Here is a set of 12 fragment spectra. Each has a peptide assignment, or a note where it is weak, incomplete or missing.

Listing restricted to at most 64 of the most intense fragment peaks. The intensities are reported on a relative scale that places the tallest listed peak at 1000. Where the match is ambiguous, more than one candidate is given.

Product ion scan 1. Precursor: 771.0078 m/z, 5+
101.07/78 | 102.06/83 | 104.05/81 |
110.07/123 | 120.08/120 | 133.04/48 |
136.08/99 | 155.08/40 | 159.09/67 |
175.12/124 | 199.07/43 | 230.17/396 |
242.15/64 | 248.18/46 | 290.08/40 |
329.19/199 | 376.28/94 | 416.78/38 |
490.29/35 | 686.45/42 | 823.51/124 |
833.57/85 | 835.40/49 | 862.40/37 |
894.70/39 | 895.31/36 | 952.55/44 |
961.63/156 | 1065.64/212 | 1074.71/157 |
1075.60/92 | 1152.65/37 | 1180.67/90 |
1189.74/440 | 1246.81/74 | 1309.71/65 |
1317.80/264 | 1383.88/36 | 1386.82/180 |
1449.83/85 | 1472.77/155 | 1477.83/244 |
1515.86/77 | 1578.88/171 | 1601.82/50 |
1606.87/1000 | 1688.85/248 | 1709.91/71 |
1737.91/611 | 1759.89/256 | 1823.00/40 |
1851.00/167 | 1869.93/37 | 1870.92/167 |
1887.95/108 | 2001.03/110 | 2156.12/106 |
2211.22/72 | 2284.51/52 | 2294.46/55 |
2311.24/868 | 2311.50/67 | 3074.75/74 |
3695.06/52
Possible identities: {"(tmt)-FVK(tmt)QLDQC(cam)EMILQASEYEDLEHK(tmt)PGR": "99%"}
Bonds covered: 22 of 25
Taxon: Homo sapiens
Fragment assignments:
101.07 → Imm-Q
102.06 → Imm-E
104.05 → Imm-M
110.07 → Imm-H
120.08 → Imm-F
133.04 → Imm-C(cam)
136.08 → Imm-Y
155.08 → int(PG)
175.12 → y1
230.17 → cleaved tag
242.15 → int(QL)
290.08 → int(C(cam)E)
329.19 → y3
686.45 → y4
823.51 → y5
833.57 → b3
952.55 → y6
961.63 → b4
1065.64 → y7
1074.71 → b5
1180.67 → y8
1189.74 → b6
1309.71 → y9
1317.80 → b7
1449.83 → a8
1472.77 → y10
1477.83 → b8
1578.88 → a9
1601.82 → y11
1606.87 → b9
1688.85 → y12
1709.91 → a10
1737.91 → b10
1759.89 → y13
1823.00 → a11
1851.00 → b11
1869.93 → y14-H2O
1870.92 → y14-NH3
1887.95 → y14
2001.03 → y15

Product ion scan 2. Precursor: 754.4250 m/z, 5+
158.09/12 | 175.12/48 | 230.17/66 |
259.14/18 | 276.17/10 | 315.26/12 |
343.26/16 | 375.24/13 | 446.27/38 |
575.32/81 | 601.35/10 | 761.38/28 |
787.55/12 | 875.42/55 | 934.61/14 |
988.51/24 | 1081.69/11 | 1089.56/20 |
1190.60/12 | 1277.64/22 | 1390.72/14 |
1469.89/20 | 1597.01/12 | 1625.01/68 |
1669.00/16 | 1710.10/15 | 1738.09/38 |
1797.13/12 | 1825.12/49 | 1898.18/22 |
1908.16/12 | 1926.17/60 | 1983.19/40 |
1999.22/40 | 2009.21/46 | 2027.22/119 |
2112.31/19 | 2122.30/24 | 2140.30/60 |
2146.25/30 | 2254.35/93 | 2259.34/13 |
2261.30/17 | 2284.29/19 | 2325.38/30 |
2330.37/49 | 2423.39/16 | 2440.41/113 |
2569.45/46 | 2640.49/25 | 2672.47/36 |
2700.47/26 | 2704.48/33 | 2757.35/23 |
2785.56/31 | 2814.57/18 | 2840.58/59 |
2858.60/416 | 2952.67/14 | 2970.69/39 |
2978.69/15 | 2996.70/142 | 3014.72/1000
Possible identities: {"(tmt)-SVANPAFLK(tmt)ASEK(tmt)DIAPPPEEC(cam)LQLLSR": "60%"}
Fragment assignments:
158.09 → y1-NH3
175.12 → y1
230.17 → cleaved tag
375.24 → y3
601.35 → b4
2146.25 → b14
2259.34 → b15
2330.37 → b16

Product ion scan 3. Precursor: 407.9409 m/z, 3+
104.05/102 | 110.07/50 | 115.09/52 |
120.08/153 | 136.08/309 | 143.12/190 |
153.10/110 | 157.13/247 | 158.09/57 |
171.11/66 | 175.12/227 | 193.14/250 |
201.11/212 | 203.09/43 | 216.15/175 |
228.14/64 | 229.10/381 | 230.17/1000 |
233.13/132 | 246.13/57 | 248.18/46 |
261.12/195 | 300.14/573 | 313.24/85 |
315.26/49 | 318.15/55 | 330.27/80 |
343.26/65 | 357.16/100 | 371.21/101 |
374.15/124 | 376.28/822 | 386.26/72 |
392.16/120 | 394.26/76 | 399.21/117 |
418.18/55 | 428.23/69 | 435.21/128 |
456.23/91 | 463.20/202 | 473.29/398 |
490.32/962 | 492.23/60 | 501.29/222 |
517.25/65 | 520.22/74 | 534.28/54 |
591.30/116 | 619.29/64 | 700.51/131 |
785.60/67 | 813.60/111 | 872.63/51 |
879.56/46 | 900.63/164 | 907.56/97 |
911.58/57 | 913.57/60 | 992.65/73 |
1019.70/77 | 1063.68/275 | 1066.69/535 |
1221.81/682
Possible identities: unidentified

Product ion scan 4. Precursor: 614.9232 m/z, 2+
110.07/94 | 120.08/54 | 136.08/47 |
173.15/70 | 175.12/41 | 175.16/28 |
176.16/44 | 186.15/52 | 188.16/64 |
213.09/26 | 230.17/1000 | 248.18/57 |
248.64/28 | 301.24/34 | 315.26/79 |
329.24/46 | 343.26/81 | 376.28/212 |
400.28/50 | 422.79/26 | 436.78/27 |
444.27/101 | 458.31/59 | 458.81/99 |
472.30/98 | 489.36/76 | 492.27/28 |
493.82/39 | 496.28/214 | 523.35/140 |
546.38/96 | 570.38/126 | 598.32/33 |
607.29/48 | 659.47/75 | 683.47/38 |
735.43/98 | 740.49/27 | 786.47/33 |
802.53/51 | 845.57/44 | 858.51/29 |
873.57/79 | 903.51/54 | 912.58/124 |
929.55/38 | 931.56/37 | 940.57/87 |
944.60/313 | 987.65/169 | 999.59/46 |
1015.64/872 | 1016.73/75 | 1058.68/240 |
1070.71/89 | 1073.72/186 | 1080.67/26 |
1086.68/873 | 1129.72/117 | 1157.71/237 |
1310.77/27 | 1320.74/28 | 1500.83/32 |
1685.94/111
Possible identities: not identified

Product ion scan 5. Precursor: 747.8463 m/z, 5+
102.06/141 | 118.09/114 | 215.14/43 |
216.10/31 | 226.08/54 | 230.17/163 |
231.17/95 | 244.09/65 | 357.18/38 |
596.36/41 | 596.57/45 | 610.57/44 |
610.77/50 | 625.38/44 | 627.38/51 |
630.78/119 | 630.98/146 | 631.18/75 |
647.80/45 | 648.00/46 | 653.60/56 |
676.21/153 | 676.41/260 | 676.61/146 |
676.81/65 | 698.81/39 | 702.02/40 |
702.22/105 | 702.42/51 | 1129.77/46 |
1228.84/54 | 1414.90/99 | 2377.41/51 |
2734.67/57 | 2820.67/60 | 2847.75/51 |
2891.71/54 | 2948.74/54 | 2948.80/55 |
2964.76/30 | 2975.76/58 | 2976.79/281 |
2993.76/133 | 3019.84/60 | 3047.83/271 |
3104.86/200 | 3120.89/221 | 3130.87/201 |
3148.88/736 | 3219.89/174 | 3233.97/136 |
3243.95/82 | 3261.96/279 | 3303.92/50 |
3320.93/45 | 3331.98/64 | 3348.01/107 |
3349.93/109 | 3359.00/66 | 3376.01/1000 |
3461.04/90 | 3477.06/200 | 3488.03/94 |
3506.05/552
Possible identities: no reliable match

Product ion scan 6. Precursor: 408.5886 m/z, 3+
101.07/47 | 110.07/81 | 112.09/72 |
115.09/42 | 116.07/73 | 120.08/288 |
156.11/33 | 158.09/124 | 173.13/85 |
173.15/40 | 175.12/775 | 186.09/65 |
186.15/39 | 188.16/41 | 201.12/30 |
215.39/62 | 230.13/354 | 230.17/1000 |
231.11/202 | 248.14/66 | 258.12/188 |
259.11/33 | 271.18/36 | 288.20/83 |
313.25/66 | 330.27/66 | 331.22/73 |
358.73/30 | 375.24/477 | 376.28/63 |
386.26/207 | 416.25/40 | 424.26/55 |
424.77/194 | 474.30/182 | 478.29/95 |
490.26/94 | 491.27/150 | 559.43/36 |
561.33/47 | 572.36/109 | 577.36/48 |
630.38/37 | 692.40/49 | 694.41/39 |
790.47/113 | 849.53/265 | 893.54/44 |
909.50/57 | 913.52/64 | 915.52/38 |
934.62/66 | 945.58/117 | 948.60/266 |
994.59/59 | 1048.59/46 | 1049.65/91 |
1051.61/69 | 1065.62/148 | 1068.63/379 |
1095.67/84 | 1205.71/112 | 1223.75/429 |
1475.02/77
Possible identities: unassigned

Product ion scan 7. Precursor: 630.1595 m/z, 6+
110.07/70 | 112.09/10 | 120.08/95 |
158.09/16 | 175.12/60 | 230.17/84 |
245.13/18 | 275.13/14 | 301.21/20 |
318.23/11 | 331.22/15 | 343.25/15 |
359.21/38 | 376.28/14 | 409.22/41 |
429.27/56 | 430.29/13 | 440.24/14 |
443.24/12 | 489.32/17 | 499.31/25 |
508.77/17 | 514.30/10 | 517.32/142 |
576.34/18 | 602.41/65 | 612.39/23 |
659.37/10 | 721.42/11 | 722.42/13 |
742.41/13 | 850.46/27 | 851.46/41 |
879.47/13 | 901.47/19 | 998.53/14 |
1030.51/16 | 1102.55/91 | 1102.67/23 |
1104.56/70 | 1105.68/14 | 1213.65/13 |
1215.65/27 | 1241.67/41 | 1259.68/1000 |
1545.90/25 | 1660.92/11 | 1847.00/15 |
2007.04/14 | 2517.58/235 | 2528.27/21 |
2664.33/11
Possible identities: {"(tmt)-AQFTAQVHHFMELC(cam)WDK(tmt)C(cam)VEK(tmt)PGNR": "90%"}
Bonds covered: 10 of 24
Taxon: Homo sapiens
Fragment assignments:
110.07 → Imm-H
112.09 → Imm-R-NH3
120.08 → Imm-F
158.09 → y1-NH3
175.12 → y1
230.17 → cleaved tag
301.21 → b1
429.27 → b2
443.24 → y4
576.34 → b3
659.37 → b4-H2O
1545.90 → y9
1660.92 → y10
1847.00 → y11
2007.04 → y12
2664.33 → y17

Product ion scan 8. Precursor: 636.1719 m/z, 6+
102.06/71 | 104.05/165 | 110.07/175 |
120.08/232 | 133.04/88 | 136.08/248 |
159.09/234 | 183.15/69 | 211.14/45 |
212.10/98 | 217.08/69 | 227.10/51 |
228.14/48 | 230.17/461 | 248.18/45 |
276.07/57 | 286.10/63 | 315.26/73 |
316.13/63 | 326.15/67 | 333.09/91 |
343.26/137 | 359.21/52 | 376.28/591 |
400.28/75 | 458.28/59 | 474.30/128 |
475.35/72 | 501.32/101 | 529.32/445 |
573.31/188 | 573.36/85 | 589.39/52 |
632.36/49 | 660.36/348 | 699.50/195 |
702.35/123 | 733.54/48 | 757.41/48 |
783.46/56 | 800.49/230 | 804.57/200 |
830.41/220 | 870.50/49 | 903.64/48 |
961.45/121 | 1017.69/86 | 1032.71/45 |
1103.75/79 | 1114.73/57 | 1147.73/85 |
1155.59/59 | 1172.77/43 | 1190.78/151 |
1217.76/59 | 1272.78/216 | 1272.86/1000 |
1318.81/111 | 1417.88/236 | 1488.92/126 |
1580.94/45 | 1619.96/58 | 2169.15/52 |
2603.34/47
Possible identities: {"(tmt)-EVDEQMLNVQNK(tmt)NSSYFVEWIPNNVK(tmt)": "90%"}
Bonds covered: 10 of 25
Fragment assignments:
102.06 → Imm-E
104.05 → Imm-M
120.08 → Imm-F
136.08 → Imm-Y
159.09 → Imm-W
230.17 → cleaved tag
326.15 → int(PNN)
359.21 → b1
376.28 → y1
458.28 → b2
475.35 → y2
573.31 → b3
589.39 → y3
702.35 → b4
783.46 → y5-NH3
800.49 → y5
830.41 → b5
961.45 → b6

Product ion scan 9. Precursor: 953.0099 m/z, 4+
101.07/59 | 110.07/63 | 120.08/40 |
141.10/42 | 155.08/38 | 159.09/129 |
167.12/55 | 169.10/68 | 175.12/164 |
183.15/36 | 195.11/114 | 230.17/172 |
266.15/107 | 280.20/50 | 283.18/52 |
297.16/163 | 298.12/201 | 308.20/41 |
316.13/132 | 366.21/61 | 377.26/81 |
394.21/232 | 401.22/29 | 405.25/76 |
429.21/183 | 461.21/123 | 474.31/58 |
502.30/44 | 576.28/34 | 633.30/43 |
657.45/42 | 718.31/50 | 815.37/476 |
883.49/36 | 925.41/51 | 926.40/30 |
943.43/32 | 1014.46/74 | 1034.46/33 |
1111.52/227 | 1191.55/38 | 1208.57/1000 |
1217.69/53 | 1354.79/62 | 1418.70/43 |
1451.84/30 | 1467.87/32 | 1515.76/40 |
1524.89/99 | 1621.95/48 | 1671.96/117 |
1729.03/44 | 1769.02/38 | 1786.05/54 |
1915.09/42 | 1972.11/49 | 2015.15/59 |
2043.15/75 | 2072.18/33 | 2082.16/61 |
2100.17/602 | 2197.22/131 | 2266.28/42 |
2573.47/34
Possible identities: {"(ac)-SWLFGINK(tmt)GPK(tmt)GEGAGPPPPLPPAQPGAEGGGDR": "99%"}
Bonds covered: 22 of 33
Taxon: Homo sapiens
Fragment assignments:
101.07 → Imm-Q
120.08 → Imm-F
141.10 → int(PA-CO)
155.08 → int(GP)
159.09 → Imm-W
167.12 → int(PP-CO)
169.10 → int(PA)
175.12 → y1
195.11 → int(PP)
230.17 → cleaved tag
266.15 → int(PPA)
297.16 → int(PAQ)
298.12 → b2-H2O
308.20 → int(PPL)
316.13 → b2
394.21 → int(PPAQ)
401.22 → a3
405.25 → int(PPPL)
429.21 → b3
461.21 → y5
502.30 → int(PPPPL)
576.28 → b4
633.30 → b5
718.31 → y8
815.37 → y9
925.41 → y10-H2O
926.40 → y10-NH3
943.43 → y10
1014.46 → y11
1111.52 → y12
1191.55 → y13-NH3
1208.57 → y13
1217.69 → b8
1418.70 → y15
1515.76 → y16
1729.03 → b11
1769.02 → b12-NH3
1786.05 → b12
1915.09 → b13
1972.11 → b14
2015.15 → a15
2043.15 → b15
2072.18 → a16
2082.16 → b16-H2O
2100.17 → b16
2197.22 → b17

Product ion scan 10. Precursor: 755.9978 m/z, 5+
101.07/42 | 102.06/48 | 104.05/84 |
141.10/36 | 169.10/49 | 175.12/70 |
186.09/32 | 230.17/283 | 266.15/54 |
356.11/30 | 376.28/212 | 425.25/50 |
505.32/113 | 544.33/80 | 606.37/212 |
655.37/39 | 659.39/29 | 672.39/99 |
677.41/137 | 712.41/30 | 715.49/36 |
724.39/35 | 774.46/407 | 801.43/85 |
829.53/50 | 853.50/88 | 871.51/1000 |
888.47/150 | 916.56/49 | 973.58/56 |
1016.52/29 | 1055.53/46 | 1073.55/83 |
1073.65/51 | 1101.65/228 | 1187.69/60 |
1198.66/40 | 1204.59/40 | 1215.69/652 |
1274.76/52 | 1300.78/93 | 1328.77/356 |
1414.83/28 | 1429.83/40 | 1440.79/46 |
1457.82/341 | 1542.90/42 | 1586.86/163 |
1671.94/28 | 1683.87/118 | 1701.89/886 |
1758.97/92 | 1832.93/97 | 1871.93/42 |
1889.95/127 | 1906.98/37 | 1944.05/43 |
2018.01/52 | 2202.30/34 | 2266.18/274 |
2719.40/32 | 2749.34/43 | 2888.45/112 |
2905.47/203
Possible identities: {"(tmt)-QK(tmt)NSGQNLEEDMGQSEQK(tmt)ADPPATEK(tmt)": "99%"}
Bonds covered: 23 of 25
Taxon: Homo sapiens
Fragment assignments:
101.07 → Imm-Q
102.06 → Imm-E
104.05 → Imm-M
141.10 → int(PA-CO)
169.10 → int(PA)
186.09 → int(GQ)
230.17 → cleaved tag
266.15 → int(PPA)
376.28 → y1
505.32 → y2
544.33 → int(K(tmt)AD)
606.37 → y3
659.39 → y4-H2O
672.39 → int(QK(tmt)AD)
677.41 → y4
715.49 → b2
774.46 → y5
829.53 → b3
853.50 → y6-H2O
871.51 → y6
916.56 → b4
973.58 → b5
1073.65 → a6
1101.65 → b6
1187.69 → a7
1198.66 → b7-NH3
1215.69 → b7
1300.78 → a8
1328.77 → b8
1414.83 → y9
1429.83 → a9
1440.79 → b9-NH3
1457.82 → b9
1542.90 → y10
1586.86 → b10
1671.94 → y11
1683.87 → b11-H2O
1701.89 → b11
1758.97 → y12
1832.93 → b12
1871.93 → b13-H2O
1889.95 → b13
1944.05 → y14
2018.01 → b14
2719.40 → b18
2888.45 → b20-NH3
2905.47 → b20

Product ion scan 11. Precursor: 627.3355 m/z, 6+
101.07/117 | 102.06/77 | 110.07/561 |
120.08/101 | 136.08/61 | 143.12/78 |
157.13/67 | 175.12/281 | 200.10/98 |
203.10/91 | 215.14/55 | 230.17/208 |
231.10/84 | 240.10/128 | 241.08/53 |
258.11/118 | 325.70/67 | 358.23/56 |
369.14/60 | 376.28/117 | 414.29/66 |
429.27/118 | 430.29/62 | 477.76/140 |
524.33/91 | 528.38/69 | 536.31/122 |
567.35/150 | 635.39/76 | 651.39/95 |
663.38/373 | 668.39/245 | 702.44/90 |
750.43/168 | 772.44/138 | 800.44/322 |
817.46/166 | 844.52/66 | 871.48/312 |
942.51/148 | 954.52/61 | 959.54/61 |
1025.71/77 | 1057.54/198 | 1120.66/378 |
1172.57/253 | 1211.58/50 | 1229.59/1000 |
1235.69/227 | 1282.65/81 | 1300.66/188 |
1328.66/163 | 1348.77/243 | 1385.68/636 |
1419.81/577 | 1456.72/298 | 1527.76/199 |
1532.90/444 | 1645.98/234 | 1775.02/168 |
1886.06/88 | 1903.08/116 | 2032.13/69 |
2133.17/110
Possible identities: {"(tmt)-QAPHHAADDGVGAAVTEQELLALDTIRPEHVLR": "99%"}
Bonds covered: 26 of 32
Taxon: Homo sapiens
Fragment assignments:
101.07 → Imm-Q
102.06 → Imm-E
110.07 → Imm-H
175.12 → y1
200.10 → int(GAA)
203.10 → int(TE-CO)
215.14 → int(TI)
230.17 → cleaved tag
231.10 → int(TE)
240.10 → int(EQ-H2O)
258.11 → int(EQ)
358.23 → b1
429.27 → b2
524.33 → y4
635.39 → a4
663.38 → b4
750.43 → y6
772.44 → a5
800.44 → b5
871.48 → b6
942.51 → b7
1057.54 → b8
1120.66 → y9
1172.57 → b9
1211.58 → b10-H2O
1229.59 → b10
1235.69 → y10
1300.66 → a11
1328.66 → b11
1348.77 → y11
1385.68 → b12
1419.81 → y12
1456.72 → b13
1527.76 → b14
1532.90 → y13
1645.98 → y14
1775.02 → y15
1886.06 → y16-NH3
1903.08 → y16
2032.13 → y17
2133.17 → y18

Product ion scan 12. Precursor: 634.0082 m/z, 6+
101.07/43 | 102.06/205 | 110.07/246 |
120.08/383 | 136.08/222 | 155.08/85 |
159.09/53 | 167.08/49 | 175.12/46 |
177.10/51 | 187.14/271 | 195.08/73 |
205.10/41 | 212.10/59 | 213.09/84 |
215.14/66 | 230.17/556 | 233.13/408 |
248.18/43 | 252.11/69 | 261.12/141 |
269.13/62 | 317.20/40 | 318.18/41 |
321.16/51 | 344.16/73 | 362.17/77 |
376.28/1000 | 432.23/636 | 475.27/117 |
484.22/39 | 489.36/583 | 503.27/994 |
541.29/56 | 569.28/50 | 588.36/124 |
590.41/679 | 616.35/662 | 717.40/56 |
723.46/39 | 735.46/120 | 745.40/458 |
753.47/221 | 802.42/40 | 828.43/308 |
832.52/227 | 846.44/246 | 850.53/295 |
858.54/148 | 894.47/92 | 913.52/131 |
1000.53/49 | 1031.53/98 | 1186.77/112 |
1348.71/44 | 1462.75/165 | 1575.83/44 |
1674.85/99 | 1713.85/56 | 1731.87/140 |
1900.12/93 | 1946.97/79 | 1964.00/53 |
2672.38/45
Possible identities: {"(tmt)-SDALETLGFLNHYQMK(tmt)NPNGPYPYTLK(tmt)": "90%"}
Bonds covered: 11 of 26
Taxon: Homo sapiens
Fragment assignments:
101.07 → Imm-Q
102.06 → Imm-E
110.07 → Imm-H
120.08 → Imm-F
136.08 → Imm-Y
155.08 → int(GP)
177.10 → int(GF-CO)
187.14 → int(TL-CO)
205.10 → int(GF)
212.10 → int(NP)
215.14 → int(TL)
230.17 → cleaved tag
233.13 → int(PY-CO)
252.11 → int(NH)
261.12 → int(PY)
269.13 → int(PNG)
317.20 → b1
318.18 → int(LGF)
344.16 → int(PYT-H2O)
362.17 → int(PYT)
376.28 → y1
432.23 → b2
475.27 → a3
489.36 → y2
503.27 → b3
588.36 → a4
590.41 → y3
616.35 → b4
717.40 → a5
735.46 → y4-H2O
745.40 → b5
753.47 → y4
828.43 → b6-H2O
832.52 → y5-H2O
846.44 → b6
850.53 → y5
2672.38 → b20-NH3

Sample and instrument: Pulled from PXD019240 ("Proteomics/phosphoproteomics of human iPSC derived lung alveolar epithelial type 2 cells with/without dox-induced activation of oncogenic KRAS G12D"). The sample analysed here came from Homo sapiens. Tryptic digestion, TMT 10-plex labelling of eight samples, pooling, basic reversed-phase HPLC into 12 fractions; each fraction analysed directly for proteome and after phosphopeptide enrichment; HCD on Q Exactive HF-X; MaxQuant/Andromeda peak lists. The protein sample was treated with trypsin for digestion. Instrument of acquisition: Q Exactive HF-X. The peak lists were processed by MaxQuant, which moves fragments of known charge to their 1+ m/z.